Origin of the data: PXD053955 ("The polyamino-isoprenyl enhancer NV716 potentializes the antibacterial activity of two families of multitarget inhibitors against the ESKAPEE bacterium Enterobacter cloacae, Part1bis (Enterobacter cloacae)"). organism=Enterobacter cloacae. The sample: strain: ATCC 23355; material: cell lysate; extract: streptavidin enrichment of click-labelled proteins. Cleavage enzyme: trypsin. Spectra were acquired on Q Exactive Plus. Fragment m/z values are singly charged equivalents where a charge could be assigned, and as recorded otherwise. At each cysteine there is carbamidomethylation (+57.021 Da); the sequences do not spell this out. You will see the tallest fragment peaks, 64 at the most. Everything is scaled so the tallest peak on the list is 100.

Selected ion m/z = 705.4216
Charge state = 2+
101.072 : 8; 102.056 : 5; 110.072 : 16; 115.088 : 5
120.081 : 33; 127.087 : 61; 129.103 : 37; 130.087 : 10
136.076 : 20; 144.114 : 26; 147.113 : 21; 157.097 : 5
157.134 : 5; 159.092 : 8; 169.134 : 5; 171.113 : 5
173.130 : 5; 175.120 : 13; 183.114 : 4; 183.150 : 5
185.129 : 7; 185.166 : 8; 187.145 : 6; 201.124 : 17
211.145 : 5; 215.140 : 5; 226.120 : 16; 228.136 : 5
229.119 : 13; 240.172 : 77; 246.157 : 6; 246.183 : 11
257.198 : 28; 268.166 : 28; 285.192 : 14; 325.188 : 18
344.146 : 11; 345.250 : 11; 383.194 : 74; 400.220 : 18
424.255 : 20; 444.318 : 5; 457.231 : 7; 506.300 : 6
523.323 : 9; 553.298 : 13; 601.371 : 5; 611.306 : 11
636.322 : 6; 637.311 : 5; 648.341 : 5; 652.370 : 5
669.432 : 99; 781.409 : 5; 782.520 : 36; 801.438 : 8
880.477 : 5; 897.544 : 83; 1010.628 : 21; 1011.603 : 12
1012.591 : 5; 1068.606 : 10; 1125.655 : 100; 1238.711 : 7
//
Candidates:
1) K[+43.0058]LDIDLPQVVVK: probable, 90%
Modified residues: carbamylation on K1; Calculated monoisotopic mass: 1408.8290 Da; Precursor mass error: -0.2 ppm; Backbone bonds with an ion: 9 of 11; From protein: UDP-N-acetylmuramoyl-tripeptide--D-alanyl-D-alanine ligase (murF, A0A7H8U9D9); Location: 70-81; Order not fixed by the main ion series: K1-L2, P7-Q8
Peak identities: Q immonium at 101.072, y1-H2O+ at 129.103, y1-NH3+ at 130.087, a1+ at 144.114, y1+ at 147.113, internal-LP-CO at 183.150, internal-LD-CO at 201.124, internal-LP at 211.145, internal-PQ at 226.120, internal-QV at 228.136, internal-LD at 229.119, y2+ at 246.183, a2+ at 257.198, b2-NH3+ at 268.166, b2+ at 285.192, internal-PQV at 325.188, internal-DID at 344.146, y3+ at 345.250, b3-NH3+ at 383.194, b3+ at 400.220, internal-PQVV at 424.255, y4+ at 444.318, internal-LDID at 457.231, internal-PQVVV at 523.323, b5-NH3+ at 611.306, y6+ at 669.432, y7+ at 782.520, y8+ at 897.544, y9+ at 1010.628, y10+ at 1125.655